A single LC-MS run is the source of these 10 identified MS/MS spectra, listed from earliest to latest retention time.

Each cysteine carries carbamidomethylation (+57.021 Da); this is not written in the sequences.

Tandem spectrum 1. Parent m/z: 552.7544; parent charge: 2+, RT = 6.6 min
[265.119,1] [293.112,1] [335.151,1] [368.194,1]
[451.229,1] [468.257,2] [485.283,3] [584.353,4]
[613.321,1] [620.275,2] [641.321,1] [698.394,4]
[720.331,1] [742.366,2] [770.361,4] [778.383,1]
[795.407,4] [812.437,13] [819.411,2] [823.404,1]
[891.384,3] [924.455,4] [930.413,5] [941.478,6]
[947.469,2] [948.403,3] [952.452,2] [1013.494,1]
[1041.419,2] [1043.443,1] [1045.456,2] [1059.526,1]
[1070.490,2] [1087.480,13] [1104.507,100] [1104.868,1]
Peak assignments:
335.15	y2+
641.32	b6+
742.37	a7+
770.36	b7+
891.38	y7+
948.40	y8+
1104.51	precursor+
Best match: RGPGCLECR [90%]
Precursor mass error: -2.0 ppm | Protein: IQ motif and SEC7 domain-containing protein 2 (Iqsec2, Q5DU25) | Location: 564-572

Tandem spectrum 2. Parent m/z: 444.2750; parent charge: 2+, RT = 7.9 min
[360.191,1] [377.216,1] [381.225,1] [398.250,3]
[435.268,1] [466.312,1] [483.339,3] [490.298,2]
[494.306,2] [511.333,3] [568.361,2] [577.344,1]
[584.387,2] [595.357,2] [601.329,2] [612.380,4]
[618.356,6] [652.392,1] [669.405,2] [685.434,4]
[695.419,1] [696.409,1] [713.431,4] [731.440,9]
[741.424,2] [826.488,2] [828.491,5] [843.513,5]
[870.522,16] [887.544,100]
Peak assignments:
360.19	y3-NH3+
377.22	y3+
381.23	b3-NH3+
398.25	b3+
435.27	precursor-H2O++
483.34	a4+
490.30	y4+
494.31	b4-NH3+
511.33	b4+
584.39	a5+
595.36	b5-NH3+
601.33	y5-NH3+
612.38	b5+
618.36	y5+
685.43	a6+
695.42	b6-H2O+
696.41	b6-NH3+
713.43	b6+
731.44	y6+
887.54	precursor+
Best match: RLQITTR [99%]
Precursor mass error: +0.7 ppm | Protein: Oxidation resistance protein 1 (Oxr1, Q4KMM3) | Location: 670-676

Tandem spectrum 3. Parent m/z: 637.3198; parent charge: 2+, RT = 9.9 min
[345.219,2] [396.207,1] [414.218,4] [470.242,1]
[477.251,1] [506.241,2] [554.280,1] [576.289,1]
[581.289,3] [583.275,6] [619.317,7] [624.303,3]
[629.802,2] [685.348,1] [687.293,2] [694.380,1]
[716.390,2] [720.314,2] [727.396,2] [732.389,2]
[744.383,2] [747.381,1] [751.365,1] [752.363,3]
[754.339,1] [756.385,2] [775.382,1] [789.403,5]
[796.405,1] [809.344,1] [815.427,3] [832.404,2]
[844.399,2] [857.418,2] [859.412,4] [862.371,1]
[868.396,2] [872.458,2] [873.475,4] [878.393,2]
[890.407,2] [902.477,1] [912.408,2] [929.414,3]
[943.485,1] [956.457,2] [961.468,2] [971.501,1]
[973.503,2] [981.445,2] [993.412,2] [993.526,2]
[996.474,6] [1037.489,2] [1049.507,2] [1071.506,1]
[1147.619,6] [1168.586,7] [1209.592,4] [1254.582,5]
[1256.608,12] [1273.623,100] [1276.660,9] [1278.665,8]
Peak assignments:
345.22	y3+
685.35	b5+
752.36	y6+
929.41	b7+
1273.62	precursor+
Best match: RHLDYEDLGR [85%]
Precursor mass error: +3.1 ppm | Protein: Cholesterol 24-hydroxylase (Cyp46a1, Q9WVK8) | Location: 340-349

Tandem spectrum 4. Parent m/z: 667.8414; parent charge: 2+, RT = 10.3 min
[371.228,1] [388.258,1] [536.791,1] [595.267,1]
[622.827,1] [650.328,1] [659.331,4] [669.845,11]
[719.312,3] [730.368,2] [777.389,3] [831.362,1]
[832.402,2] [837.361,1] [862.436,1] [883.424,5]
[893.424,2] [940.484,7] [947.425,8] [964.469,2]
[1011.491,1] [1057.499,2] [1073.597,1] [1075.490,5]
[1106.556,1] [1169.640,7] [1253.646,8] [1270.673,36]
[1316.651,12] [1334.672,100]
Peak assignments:
371.23	y3-NH3+
388.26	y3+
659.33	precursor-NH3++
719.31	b6+
832.40	b7+
947.43	b8+
1011.49	b9-CH4SO+
1075.49	b9+
1334.67	precursor+
Best match: QRM(ox)ESALDQLK [90%]
Precursor mass error: +1.7 ppm | Protein: Transaldolase (Taldo1, Q93092) | Location: 9-19

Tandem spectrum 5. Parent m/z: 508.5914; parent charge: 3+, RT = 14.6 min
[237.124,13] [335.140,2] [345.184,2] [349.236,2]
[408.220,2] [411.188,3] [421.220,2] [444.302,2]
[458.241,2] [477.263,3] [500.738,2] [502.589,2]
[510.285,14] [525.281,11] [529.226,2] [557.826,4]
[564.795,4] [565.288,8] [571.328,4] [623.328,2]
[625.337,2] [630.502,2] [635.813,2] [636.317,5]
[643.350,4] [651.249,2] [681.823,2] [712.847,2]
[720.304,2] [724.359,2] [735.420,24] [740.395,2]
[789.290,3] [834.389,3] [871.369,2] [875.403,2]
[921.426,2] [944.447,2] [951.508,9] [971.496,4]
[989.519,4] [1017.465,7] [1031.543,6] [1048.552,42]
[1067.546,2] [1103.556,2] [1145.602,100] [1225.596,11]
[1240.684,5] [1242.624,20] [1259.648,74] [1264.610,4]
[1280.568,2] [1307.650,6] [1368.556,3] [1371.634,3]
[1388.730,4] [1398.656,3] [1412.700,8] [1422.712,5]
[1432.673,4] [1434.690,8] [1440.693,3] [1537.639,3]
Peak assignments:
237.12	a2+
411.19	int. PPTD
444.30	y3+
502.59	precursor-H2O+++
564.80	y10-NH3++
571.33	y5-NH3+
735.42	y6+
951.51	y8+
1048.55	y9+
1145.60	y10+
1242.62	y11-NH3+
1259.65	y11+
1422.71	y12+
Best match: TYNPPTDFSGLRR [99%]
Precursor mass error: -0.3 ppm

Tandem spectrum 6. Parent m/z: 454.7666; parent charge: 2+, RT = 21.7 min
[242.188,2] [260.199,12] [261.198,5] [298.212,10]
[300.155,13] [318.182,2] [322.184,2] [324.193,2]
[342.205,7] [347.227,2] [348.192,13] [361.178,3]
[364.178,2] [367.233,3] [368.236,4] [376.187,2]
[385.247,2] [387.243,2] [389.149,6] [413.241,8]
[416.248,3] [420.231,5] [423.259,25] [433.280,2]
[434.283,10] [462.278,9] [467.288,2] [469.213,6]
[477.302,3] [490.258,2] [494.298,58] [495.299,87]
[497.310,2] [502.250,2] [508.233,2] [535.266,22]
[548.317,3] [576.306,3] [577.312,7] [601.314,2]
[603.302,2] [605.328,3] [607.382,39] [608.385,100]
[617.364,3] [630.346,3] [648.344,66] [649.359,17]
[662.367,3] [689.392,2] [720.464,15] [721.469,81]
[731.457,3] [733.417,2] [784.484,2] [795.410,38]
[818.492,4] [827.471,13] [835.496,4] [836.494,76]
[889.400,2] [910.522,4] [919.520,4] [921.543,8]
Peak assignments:
242.19	y2-H2O+
260.20	y2+
423.26	y3+
494.30	y4+
607.38	y5+
720.46	y6+
Best match: MGLLAYLK [99%]
Precursor mass error: -1.6 ppm | Protein: 1-acyl-sn-glycerol-3-phosphate acyltransferase gamma (Agpat3, Q9D517) | Location: 1-8

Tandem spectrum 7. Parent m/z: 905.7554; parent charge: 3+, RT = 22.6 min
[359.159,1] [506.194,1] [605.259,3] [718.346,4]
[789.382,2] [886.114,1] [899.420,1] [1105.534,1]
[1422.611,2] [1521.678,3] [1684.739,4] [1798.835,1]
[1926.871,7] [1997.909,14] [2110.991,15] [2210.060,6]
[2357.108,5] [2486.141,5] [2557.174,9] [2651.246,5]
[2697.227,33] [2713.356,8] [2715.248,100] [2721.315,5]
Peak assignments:
359.16	b4+
506.19	b5+
605.26	b6+
718.35	b7+
789.38	b8+
899.42	y17++
1105.53	y21++
1422.61	y14+
1521.68	y15+
1684.74	y16+
1926.87	y18+
1997.91	y19+
2110.99	y20+
2210.06	y21+
2357.11	y22+
2486.14	y23+
2557.17	y24+
2715.25	precursor+
Best match: GTAEM(ox)VLAELYVSDREGNDATGDGTK [90%]
Precursor mass error: +3.8 ppm | Protein: Asparagine--tRNA ligase, cytoplasmic (Nars1, Q8BP47) | Location: 8-33

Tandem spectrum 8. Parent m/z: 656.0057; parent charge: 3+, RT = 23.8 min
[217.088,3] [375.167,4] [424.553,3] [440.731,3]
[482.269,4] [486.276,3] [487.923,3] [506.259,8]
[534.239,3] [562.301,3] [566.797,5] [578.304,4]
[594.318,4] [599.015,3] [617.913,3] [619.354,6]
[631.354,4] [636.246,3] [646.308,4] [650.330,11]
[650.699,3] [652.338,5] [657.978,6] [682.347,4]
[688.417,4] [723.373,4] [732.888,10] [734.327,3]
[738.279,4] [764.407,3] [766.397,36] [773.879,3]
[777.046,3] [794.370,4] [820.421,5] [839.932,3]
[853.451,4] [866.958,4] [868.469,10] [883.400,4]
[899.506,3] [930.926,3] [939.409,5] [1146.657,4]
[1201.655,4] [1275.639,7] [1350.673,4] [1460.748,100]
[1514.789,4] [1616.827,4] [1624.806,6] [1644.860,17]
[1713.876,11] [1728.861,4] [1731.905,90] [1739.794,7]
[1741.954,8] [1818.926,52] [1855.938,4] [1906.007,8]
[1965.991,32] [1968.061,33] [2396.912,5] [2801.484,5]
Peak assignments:
506.26	b5+
650.33	precursor-NH3+++
682.35	y11++
766.40	y13++
1460.75	y12+
1644.86	y14+
1713.88	y15-H2O+
1731.91	y15+
1818.93	y16+
1965.99	precursor+
Best match: FSSLAPDLDRLNELGYR [90%]
Precursor mass error: -0.2 ppm | Protein: Nesprin-1 (Syne1, Q6ZWR6) | Location: 7406-7422

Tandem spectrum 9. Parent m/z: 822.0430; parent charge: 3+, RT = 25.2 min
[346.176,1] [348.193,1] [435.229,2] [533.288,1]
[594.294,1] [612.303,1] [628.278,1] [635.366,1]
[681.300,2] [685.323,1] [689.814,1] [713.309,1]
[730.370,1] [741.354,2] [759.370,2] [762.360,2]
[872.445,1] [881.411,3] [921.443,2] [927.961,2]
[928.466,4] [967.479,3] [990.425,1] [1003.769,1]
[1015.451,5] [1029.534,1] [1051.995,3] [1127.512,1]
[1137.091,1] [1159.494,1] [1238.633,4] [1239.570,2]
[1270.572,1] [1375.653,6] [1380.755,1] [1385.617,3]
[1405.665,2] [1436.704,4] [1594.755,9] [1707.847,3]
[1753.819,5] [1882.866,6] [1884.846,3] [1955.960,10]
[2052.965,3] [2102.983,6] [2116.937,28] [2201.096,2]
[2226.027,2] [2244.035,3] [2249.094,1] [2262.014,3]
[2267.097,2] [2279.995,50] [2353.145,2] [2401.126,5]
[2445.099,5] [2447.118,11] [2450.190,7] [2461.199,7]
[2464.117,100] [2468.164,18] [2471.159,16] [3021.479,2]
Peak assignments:
348.19	b3+
435.23	b4+
681.30	y6+
881.41	y8+
1015.45	y17++
1238.63	y11+
1753.82	y15+
1882.87	y16+
1884.85	b16+
2116.94	y18+
2262.01	y19-H2O+
2280.00	y19+
2464.12	precursor+
Best match: ALYSM(ox)ECAFHPLFSLTSGTCR [99%]
Precursor mass error: +2.0 ppm | Protein: Ribosome quality control complex subunit TCF25 (Tcf25, Q8R3L2) | Location: 312-332

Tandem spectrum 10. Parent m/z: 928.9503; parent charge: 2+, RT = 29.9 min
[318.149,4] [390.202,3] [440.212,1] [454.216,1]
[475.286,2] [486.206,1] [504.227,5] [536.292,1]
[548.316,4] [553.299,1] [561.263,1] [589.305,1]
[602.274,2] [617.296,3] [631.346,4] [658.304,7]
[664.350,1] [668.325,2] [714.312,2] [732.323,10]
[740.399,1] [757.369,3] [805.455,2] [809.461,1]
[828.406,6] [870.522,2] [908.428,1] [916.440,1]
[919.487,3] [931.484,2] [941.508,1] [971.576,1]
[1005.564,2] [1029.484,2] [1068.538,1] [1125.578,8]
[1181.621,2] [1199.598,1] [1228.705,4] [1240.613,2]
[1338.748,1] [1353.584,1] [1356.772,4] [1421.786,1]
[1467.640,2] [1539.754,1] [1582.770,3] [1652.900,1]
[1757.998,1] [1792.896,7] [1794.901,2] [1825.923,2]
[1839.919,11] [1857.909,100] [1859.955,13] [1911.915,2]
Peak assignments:
318.15	b3+
440.21	b5-CH4SO+
454.22	y3+
486.21	b5-H2O+
553.30	b6-CH4SO+
589.31	a6+
617.30	b6+
658.30	y5+
668.33	b7-CH4SO+
714.31	b7-H2O+
732.32	b7+
757.37	y6+
828.41	y7+
1029.48	b10+
1125.58	y10+
1199.60	b12+
1240.61	y11+
1539.75	y14+
Best match: M(ox)GIGELDPSIAVGFFCK [99%]
Precursor mass error: +0.6 ppm | Protein: Cysteine protease ATG4B (Atg4b, Q8BGE6) | Location: 308-324

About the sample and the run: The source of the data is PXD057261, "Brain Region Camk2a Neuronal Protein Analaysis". The sample was obtained from Mus musculus. Recorded for this sample: extract: BONCAT-labelled protein enrichment (DBCO beads). Proteolysis: trypsin. Source instrument: timsTOF Pro.